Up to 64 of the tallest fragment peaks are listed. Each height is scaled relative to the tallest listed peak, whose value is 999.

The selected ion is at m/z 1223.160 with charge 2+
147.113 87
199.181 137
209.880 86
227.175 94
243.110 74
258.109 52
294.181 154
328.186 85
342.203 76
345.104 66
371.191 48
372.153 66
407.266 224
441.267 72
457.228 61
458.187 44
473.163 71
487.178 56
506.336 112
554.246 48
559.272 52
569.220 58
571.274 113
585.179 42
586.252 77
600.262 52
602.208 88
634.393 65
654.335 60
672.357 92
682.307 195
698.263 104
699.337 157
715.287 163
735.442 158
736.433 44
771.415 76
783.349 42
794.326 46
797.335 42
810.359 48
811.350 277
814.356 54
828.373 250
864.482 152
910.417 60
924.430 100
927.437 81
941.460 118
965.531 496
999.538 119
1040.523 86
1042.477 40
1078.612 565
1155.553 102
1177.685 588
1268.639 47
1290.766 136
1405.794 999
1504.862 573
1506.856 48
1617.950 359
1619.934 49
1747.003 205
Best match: ILDDNQELVDIVITETQVLFK - secure
Mods: none; Elemental formula: C110H181N25O37; Monoisotopic mass: 2444.3050 Da; Backbone bonds with an ion: 19 of 20; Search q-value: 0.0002; Protein: Beta sliding clamp (dnaN, P05649); Species: Bacillus subtilis; Order not fixed by the main ion series: none
Interpreted peaks:
147.113 87 y1
199.181 137 a2
209.880 86 unassigned
227.175 94 b2
243.110 74 int NQ
258.109 52 int QE
294.181 154 y2
328.186 85 int LVD
342.203 76 b3
345.104 66 int DDN
371.191 48 int QEL
372.153 66 int NQE
407.266 224 y3
441.267 72 unassigned
457.228 61 b4
458.187 44 int LDDN
473.163 71 int DDNQ
487.178 56 int DNQE
506.336 112 y4
554.246 48 b5-NH3
559.272 52 unassigned
569.220 58 unassigned
571.274 113 b5
585.179 42 unassigned
586.252 77 unassigned
600.262 52 unassigned
602.208 88 unassigned
634.393 65 y5
654.335 60 unassigned
672.357 92 unassigned
682.307 195 b6-NH3
698.263 104 unassigned
699.337 157 b6
715.287 163 unassigned
735.442 158 y6
736.433 44 unassigned
771.415 76 unassigned
783.349 42 unassigned
794.326 46 unassigned
797.335 42 unassigned
810.359 48 b7-H2O
811.350 277 b7-NH3
814.356 54 unassigned
828.373 250 b7
864.482 152 y7
910.417 60 unassigned
924.430 100 b8-NH3
927.437 81 unassigned
941.460 118 b8
965.531 496 y8
999.538 119 unassigned
1040.523 86 b9
1042.477 40 unassigned
1078.612 565 y9
1155.553 102 b10
1177.685 588 y10
1268.639 47 b11
1290.766 136 y11
1405.794 999 y12
1504.862 573 y13
1506.856 48 unassigned
1617.950 359 y14
1619.934 49 unassigned
1747.003 205 y15

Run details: Sampled organism(s): Bacillus subtilis subsp. subtilis str. 168. Sample conditions: strain: 168. Protease for the digest: trypsin. Spectrometer: Q Exactive.